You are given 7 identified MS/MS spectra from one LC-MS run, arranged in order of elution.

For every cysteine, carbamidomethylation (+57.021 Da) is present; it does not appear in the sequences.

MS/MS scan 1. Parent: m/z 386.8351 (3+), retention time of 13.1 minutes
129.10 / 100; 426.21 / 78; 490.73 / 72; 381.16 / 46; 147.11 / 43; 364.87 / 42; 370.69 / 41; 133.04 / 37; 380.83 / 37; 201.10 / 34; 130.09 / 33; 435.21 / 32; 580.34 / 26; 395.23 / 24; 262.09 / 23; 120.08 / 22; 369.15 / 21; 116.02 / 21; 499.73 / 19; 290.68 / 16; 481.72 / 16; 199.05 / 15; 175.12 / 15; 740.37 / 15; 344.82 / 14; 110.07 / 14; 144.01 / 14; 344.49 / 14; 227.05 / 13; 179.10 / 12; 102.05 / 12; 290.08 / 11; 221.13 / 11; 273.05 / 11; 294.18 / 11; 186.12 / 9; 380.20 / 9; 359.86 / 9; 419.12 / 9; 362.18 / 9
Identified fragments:
y1	147.11
y2	294.18
y3	395.23
y5	580.34
y5^2	290.68
y6	740.37
y6^2	370.69
y7^2	435.21
y8^2	499.73
b2	290.08
b3	419.12
y1-H2O	129.10
y1-NH3	130.09
y6-NH3^2	362.18
y7-H2O^2	426.21
y8-H2O^2	490.73
a1	133.04
a2	262.09
parent-H2O^3	380.83
parent-NH3^3	381.16
internal-GK	186.12
immonium E	102.05
immonium F	120.08
Potential peptides:
- CEECGKTFK (prob. 99%)
Molecular formula: C47H75N13O17S2; Calculated mass: 1157.4845 Da; Precursor neutral mass: 1157.483 Da

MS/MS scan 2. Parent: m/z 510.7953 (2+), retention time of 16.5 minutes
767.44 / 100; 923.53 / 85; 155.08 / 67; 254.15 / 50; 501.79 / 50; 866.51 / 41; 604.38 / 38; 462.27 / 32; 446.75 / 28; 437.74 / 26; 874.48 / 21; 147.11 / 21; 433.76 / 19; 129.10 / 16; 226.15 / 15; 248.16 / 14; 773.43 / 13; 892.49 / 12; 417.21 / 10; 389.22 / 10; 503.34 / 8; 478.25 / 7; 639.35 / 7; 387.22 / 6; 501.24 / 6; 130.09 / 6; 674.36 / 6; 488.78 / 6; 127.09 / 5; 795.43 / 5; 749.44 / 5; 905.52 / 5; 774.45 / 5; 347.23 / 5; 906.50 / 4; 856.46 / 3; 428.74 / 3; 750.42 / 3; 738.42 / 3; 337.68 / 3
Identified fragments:
y1	147.11
y2	248.16
y3	347.23
y4	503.34
y5	604.38
y6	767.44
y7	866.51
y7^2	433.76
y8	923.53
y8^2	462.27
b2	155.08
b3	254.15
b4	417.21
b6	674.36
b6^2	337.68
b7	773.43
b7^2	387.22
b8	874.48
b8^2	437.74
y1-H2O	129.10
y1-NH3	130.09
y6-H2O	749.44
y6-NH3	750.42
y8-H2O	905.52
y8-NH3	906.50
b8-H2O	856.46
b8-H2O^2	428.74
a2	127.09
a3	226.15
a4	389.22
parent-H2O^2	501.79
Potential peptides:
- PGVYTRVTK (prob. 99%)
Molecular formula: C46H77N13O13; Calculated mass: 1019.5764 Da; Precursor neutral mass: 1019.576 Da

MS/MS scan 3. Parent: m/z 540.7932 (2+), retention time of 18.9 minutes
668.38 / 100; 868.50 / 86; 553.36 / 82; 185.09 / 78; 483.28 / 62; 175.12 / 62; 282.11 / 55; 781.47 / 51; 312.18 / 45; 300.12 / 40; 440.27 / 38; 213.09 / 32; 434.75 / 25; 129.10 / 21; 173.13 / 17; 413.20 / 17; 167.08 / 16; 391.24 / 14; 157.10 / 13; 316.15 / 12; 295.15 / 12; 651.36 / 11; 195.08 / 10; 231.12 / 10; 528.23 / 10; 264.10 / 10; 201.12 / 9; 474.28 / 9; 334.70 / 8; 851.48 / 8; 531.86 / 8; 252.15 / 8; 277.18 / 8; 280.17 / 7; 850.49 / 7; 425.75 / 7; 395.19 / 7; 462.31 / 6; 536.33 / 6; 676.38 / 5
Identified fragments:
y1	175.12
y2	312.18
y3	440.27
y4	553.36
y4^2	277.18
y5	668.38
y5^2	334.70
y6	781.47
y6^2	391.24
y7	868.50
y7^2	434.75
y8^2	483.28
b2	213.09
b3	300.12
b4	413.20
b5	528.23
y2-NH3	295.15
y4-NH3	536.33
y5-NH3	651.36
y7-H2O	850.49
y7-NH3	851.48
y7-H2O^2	425.75
y8-H2O^2	474.28
b2-H2O	195.08
b3-H2O	282.11
b4-H2O	395.19
a2	185.09
internal-SL-CO	173.13
internal-SL	201.12
internal-SLD	316.15
Potential peptides:
- DPSLDLKHR (prob. 99%)
Molecular formula: C46H77N15O15; Calculated mass: 1079.5724 Da; Precursor neutral mass: 1079.572 Da

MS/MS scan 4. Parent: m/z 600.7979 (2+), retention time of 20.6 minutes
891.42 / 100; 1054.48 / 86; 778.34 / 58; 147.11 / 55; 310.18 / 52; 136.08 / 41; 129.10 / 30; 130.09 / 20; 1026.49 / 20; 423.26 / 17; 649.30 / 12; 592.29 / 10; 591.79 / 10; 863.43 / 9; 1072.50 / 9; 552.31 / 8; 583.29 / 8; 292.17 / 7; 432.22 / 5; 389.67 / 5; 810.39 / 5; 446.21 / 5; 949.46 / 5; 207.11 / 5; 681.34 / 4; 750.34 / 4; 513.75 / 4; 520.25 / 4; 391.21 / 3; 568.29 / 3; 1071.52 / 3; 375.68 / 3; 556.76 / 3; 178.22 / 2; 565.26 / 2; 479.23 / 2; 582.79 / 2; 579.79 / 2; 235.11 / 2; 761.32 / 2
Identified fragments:
y1	147.11
y2	310.18
y3	423.26
y4	552.31
y5	681.34
y6	810.39
b2	235.11
b3	391.21
b4	520.25
b5	649.30
b6	778.34
b6^2	389.67
b7	891.42
b7^2	446.21
b8	1054.48
y1-H2O	129.10
y1-NH3	130.09
y2-H2O	292.17
y7-NH3	949.46
y8-NH3^2	556.76
a2	207.11
a6	750.34
a7	863.43
a8	1026.49
parent-H2O^2	591.79
parent-NH3^2	592.29
immonium Y	136.08
Potential peptides:
- AYREEELYK (prob. 99%)
Molecular formula: C54H81N13O18; Calculated mass: 1199.5823 Da; Precursor neutral mass: 1199.581 Da

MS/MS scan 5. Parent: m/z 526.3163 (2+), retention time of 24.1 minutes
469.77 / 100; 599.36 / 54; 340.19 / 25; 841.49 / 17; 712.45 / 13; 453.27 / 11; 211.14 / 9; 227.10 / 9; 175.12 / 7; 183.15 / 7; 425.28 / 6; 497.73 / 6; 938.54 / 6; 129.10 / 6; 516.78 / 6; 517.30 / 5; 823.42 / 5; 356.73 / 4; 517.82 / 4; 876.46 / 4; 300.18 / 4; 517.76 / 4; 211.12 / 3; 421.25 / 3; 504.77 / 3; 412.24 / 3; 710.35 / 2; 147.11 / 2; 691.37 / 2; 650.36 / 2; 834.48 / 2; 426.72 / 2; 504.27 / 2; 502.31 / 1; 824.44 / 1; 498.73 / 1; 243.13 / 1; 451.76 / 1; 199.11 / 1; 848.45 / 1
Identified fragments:
y1	175.12
y4	502.31
y5	599.36
y5^2	300.18
y6	712.45
y6^2	356.73
y7	841.49
y7^2	421.25
y8	938.54
y8^2	469.77
b2	211.14
b3	340.19
b4	453.27
y7-H2O^2	412.24
a2	183.15
a4	425.28
internal-PE-CO	199.11
internal-PE	227.10
internal-EL	243.13
Potential peptides:
- LPELPAQKR (prob. 99%)
Molecular formula: C47H82N14O13; Calculated mass: 1050.6186 Da; Precursor neutral mass: 1050.618 Da

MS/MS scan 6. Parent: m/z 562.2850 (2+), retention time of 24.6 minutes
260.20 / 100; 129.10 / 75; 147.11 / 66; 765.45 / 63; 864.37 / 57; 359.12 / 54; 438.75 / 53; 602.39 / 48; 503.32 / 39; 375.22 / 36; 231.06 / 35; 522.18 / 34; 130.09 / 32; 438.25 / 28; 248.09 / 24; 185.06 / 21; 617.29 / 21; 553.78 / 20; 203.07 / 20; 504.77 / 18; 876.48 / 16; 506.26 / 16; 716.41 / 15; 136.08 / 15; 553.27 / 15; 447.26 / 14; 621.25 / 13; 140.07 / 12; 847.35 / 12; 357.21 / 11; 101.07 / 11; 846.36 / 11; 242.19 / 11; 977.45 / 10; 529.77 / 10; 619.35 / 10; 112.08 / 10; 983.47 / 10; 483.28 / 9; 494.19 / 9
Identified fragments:
y1	147.11
y2	260.20
y3	375.22
y4	503.32
y5	602.39
y6	765.45
y7^2	447.26
y8^2	504.77
b2	231.06
b3	359.12
b4	522.18
b5	621.25
b7	864.37
b8	977.45
y1-H2O	129.10
y1-NH3	130.09
y2-H2O	242.19
y3-H2O	357.21
y7-NH3	876.48
y7-H2O^2	438.25
y7-NH3^2	438.75
b7-H2O	846.36
b7-NH3	847.35
a2	203.07
a4	494.19
parent-H2O^2	553.27
parent-NH3^2	553.78
internal-YVKD	506.26
immonium Q	101.07
immonium Y	136.08
Potential peptides:
- DDQYVKDLK (prob. 99%)
Molecular formula: C49H78N12O18; Calculated mass: 1122.5557 Da; Precursor neutral mass: 1122.555 Da

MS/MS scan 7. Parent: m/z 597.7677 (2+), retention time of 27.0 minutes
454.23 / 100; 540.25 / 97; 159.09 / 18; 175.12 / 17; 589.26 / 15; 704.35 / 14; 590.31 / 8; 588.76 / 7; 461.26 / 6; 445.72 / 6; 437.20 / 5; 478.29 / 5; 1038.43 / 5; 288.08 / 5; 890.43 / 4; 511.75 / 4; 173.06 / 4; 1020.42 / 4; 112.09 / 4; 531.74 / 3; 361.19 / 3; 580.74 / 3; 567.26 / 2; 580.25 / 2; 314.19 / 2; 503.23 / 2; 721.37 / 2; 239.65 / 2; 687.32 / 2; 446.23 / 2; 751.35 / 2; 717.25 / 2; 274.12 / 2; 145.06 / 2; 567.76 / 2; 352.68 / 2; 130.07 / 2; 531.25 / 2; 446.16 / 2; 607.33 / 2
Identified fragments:
y1	175.12
y3	478.29
y4	607.33
y5	721.37
y5^2	361.19
y6^2	454.23
y7^2	511.75
y8^2	540.25
b2	173.06
b3	288.08
b6	717.25
b8	1020.42
y2-NH3	314.19
y3-NH3	461.26
y4-NH3	590.31
y5-NH3	704.35
y5-NH3^2	352.68
y6-NH3	890.43
y6-NH3^2	445.72
y7-NH3^2	503.23
y8-H2O^2	531.25
y8-NH3^2	531.74
a2	145.06
parent-H2O^2	588.76
parent-NH3^2	589.26
immonium R-NH3	112.09
immonium W	159.09
Potential peptides:
- DGDWNEFRR (prob. 99%)
Molecular formula: C51H71N17O17; Calculated mass: 1193.5214 Da; Precursor neutral mass: 1193.521 Da

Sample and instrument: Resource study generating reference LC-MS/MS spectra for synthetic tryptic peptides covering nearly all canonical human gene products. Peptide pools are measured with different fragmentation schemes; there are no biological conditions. Conditions of this sample: run type: standard. Fragmented by HCD. Source: synthetic peptides.